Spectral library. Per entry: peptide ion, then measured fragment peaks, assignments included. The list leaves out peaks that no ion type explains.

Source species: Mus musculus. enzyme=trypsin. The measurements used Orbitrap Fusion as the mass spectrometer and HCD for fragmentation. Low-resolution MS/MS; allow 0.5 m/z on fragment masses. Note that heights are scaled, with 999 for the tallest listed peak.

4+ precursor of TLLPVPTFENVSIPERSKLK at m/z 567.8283
129.02=783 y1-H2O
187.04=999 a2
215.14=677 b2
328.22=272 b3
429.18=787 y7²⁺
582.51=556 y15³⁺
700.35=646 y12²⁺
774.21=632 y13²⁺
824.68=412 y14²⁺
857.55=506 y7
873.12=588 y15²⁺
1057.51=199 y9
Conf.: secure, 99%

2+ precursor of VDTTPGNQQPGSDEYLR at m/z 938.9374
175.11=51 y1
215.10=29 b2
298.21=32 b3-H2O
316.18=42 b3
399.17=130 b4-H2O
400.17=16 b4-H2O iso1
417.15=28 b4
451.25=22 y3
580.30=34 y4
581.26=15 y4 iso1
695.33=16 y5
731.07=999 y13²⁺
781.59=123 y14²⁺
796.40=24 b8-NH3
813.45=31 b8
814.55=17 b8 iso1
936.49=472 y8
941.39=69 b9
1038.50=10 b10
1047.57=31 y9-NH3
1048.52=12 y9-NH3 iso1
1064.46=107 y9
1065.48=50 y9 iso1
1192.52=49 y10
1193.48=27 y10 iso1
1306.60=21 y11
1307.53=10 y11 iso1
1363.54=27 y12
1364.62=22 y12 iso1
1460.66=217 y13
1461.64=171 y13 iso1
Conf.: secure, 99%

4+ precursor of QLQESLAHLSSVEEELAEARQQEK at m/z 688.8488
129.16=22 y1-H2O
214.21=84 a2
225.14=40 b2-NH3
242.21=60 b2
258.09=25 y2-H2O
353.19=62 b3-NH3
354.19=13 b3-NH3 iso1
537.02=21 y9²⁺
661.80=52 y17³⁺
684.73=999 prec-H2O⁴⁺
723.26=53 y19³⁺
730.52=55 y12²⁺
752.51=264 b7-H2O or y20³⁺
789.33=83 y21-H2O³⁺
795.17=157 y21³⁺
838.01=140 y22³⁺
867.15=171 y15²⁺
923.68=122 y16²⁺
959.49=24 y8
991.89=29 y17²⁺
1027.67=27 y18²⁺
1127.75=23 y20²⁺
Conf.: secure, 99%

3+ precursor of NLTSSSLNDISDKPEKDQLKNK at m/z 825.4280
129.14=25 y1-H2O
200.15=472 a2
228.15=251 b2
261.25=28 y2
311.22=23 b3-H2O
329.17=70 b3
398.25=28 b4-H2O
503.32=24 b5
614.37=27 y10²⁺
630.39=23 y5
749.87=93 y20³⁺
819.51=173 prec-H2O³⁺
886.63=70 y15²⁺
943.19=69 y16²⁺
986.72=121 y17²⁺
1030.22=200 y18²⁺
1064.75=35 y19-H2O²⁺
1073.74=514 y19²⁺
1115.30=99 y20-H2O²⁺
1124.26=999 y20²⁺
1227.65=28 y10
1228.67=14 y10 iso1
1247.67=10 b12
1429.74=10 y12
Conf.: secure, 99%